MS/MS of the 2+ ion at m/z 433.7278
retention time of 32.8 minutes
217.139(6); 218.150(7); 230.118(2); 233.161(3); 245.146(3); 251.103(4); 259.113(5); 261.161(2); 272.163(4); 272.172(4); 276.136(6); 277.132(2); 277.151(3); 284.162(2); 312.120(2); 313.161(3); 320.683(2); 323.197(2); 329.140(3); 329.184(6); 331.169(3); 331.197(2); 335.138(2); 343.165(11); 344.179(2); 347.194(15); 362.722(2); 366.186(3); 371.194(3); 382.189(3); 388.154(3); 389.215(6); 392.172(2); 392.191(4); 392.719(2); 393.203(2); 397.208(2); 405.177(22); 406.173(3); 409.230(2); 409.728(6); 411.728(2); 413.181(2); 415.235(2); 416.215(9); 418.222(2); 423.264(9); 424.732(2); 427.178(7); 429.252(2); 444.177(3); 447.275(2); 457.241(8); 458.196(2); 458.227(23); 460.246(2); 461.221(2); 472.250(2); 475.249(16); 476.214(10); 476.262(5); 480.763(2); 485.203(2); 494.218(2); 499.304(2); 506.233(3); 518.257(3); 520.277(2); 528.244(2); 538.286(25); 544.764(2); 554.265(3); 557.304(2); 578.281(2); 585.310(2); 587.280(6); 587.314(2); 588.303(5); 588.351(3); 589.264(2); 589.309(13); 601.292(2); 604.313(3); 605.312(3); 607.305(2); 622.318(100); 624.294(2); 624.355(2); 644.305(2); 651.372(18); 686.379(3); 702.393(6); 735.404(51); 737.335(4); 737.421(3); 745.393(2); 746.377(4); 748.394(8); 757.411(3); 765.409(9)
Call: MLFQEAK
Probability correct: 99%
Other possibilities: none in contention
Elemental formula: C39H63N9O11S
Monoisotopic mass: 865.4368 Da
Annotation: 218.150 [y2]; 347.194 [y3]; 475.249 [y4]; 622.318 [y5]; 735.404 [y6]; 329.184 [y3-18]; 457.241 [y4-18]; 458.227 [y4-17]; 604.313 [y5-18]; 217.139 [a2]; 261.161 [internal-LF]; 276.136 [internal-FQ]; 389.215 [internal-LFQ]; 405.177 [internal-FQE]; 476.214 [internal-FQEA]; 518.257 [internal-LFQE]

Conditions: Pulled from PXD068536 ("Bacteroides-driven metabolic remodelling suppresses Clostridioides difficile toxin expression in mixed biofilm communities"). Organism(s): Phocaeicola dorei CL02T00C15. The sample: strain: CL02T00C15; medium: SAB+ broth. Cleavage enzyme: trypsin. These spectra were measured on timsTOF Pro.